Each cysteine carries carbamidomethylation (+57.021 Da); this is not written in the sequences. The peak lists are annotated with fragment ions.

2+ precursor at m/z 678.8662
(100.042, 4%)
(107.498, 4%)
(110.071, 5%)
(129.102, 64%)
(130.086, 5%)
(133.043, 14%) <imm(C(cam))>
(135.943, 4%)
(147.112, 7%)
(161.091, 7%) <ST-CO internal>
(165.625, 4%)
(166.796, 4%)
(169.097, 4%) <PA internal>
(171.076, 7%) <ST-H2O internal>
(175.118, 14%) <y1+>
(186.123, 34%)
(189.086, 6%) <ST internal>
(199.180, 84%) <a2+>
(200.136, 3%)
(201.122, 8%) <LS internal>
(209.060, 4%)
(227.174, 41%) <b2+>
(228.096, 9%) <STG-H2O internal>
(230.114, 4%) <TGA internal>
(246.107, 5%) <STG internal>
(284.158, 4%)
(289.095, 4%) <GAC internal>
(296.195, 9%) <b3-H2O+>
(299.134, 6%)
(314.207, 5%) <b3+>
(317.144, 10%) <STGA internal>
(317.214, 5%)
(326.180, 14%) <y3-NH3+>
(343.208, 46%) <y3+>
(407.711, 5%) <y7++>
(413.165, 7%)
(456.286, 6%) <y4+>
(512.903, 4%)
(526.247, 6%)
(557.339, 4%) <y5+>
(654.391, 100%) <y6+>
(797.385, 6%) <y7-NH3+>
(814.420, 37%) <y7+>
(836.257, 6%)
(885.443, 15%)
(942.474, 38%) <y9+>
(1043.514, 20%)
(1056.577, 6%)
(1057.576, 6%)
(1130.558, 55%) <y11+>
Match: LLSTGACPTLPAR (confidence 99%)
Chemical formula: C58H101N17O18S
Calculated mass: 1355.7231 Da
Precursor error: -3.9 ppm
Bond coverage: 9 of 12
From protein: PIN domain-containing protein (NITMOv2_4423, A0A0K2GIK8)
Location: 119-131
Taxon: Nitrospira moscoviensis

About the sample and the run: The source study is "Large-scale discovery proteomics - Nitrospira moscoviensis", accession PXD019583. Sample organism: Nitrospira moscoviensis. The peptides result from digestion with trypsin. Spectrometer: Q Exactive.